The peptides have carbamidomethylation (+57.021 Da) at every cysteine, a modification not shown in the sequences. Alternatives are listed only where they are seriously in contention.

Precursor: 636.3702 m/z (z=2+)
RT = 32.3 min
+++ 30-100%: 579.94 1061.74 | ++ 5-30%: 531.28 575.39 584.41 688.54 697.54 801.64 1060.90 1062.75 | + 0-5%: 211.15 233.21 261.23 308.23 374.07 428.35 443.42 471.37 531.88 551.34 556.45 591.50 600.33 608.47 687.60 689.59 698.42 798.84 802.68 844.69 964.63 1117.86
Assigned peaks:
  579.94 y9^2+
  1061.74 y8
  531.28 y8^2+
  688.54 y5
  575.39 y4
  801.64 y6
  1062.75 y8 iso1
  584.41 b5
  697.54 b6
  211.15 b2
  964.63 y7
  471.37 b4
  428.35 y3
  1117.86 b9
  844.69 b7
  689.59 y5 iso1
  802.68 y6 iso1
  698.42 b6 iso1
ID: LPPYLIFCIK[Label:13C(6)15N(2)], 0.99
Elemental formula: C57[13C]6H98N10[15N]2O13S; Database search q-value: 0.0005; Protein's organism: Mus musculus

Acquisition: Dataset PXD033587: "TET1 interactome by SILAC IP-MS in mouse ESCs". Sample source (organism): Mus musculus. Conditions of this sample: material: embryonic stem cells; silac mix: empty vector IP (light) vs Tet1 FLAG IP (heavy). Digestion of the proteins employed trypsin. Setup: LTQ Orbitrap Velos, CID. The fragment scans are low resolution (about ±0.5 m/z).